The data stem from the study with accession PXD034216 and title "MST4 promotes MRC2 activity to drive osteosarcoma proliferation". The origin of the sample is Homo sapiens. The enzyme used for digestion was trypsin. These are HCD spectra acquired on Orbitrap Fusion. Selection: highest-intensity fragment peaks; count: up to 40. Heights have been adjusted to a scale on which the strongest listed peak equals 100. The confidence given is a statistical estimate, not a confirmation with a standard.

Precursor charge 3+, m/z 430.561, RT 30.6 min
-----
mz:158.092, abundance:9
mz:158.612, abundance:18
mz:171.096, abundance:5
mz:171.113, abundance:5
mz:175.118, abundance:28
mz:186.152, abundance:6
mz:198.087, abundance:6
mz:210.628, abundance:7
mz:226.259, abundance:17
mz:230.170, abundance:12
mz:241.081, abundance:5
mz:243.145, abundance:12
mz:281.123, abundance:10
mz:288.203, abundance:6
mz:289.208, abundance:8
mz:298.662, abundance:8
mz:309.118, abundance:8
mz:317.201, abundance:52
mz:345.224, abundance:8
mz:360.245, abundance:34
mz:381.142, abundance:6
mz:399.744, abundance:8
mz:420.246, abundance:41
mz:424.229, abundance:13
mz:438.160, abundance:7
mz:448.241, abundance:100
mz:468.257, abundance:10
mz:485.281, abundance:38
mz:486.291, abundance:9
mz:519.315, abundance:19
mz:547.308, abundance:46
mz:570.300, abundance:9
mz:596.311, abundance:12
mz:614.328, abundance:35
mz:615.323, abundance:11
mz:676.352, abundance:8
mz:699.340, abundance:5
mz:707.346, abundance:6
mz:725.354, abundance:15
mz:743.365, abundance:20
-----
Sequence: [+229.1629]-SMVEEGT[-18.0106]GLR, very likely
Modifications: a TMT 6/10/11-plex tag on the N-terminus and dehydration on T7
Formula: C51[13C]4H93N14[15N]O18S
Intensity explained: 73%
Backbone bonds with an ion: 8 of 9
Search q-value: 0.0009
Peak annotations: y1 at 175.12 | y2 at 288.20 | y3 at 345.22 | y5 at 485.28 | y5 2+ at 243.15 | y6 at 614.33 | y7 at 743.37 | b1 at 317.20 | b2 at 448.24 | b3 at 547.31 | b4 at 676.35 | y1-NH3 at 158.09 | y5-NH3 at 468.26 | y6-H2O at 596.31 | y6-H2O 2+ at 298.66 | y7-H2O at 725.35 | a1 at 289.21 | a2 at 420.25 | a3 at 519.32 | internal GL at 171.11 | internal GT[-18.0106]G at 198.09 | intact tag at 230.17